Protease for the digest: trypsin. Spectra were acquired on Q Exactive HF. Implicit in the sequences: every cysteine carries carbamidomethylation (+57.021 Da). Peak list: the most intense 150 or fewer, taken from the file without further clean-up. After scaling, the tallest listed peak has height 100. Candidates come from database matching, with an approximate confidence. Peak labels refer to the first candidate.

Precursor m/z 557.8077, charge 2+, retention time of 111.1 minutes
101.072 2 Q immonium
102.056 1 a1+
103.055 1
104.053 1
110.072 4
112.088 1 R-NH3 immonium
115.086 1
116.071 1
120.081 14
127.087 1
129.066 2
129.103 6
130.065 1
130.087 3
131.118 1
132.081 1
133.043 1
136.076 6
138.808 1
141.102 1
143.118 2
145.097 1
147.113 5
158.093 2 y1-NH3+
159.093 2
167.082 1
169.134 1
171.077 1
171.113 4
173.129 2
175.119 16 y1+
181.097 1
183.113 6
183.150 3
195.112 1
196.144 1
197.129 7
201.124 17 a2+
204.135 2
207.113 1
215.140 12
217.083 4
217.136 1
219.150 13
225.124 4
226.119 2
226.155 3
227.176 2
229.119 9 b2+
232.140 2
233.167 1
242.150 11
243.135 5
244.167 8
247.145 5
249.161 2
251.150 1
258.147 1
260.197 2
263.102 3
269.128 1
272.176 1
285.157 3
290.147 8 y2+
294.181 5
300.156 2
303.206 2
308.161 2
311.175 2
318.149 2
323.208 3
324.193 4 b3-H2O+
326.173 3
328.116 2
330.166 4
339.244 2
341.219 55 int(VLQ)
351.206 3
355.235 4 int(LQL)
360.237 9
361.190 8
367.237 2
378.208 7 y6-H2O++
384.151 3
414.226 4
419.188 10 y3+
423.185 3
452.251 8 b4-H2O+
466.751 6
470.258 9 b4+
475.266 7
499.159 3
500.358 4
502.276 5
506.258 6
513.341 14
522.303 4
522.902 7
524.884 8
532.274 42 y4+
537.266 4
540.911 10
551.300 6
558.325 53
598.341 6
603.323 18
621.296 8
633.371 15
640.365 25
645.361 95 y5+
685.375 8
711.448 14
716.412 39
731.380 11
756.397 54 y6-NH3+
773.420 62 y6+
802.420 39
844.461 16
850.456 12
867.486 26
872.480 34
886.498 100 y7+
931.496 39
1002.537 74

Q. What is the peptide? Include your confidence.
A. EVLQLIEDR (90%)

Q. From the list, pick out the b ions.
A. b2 and b4.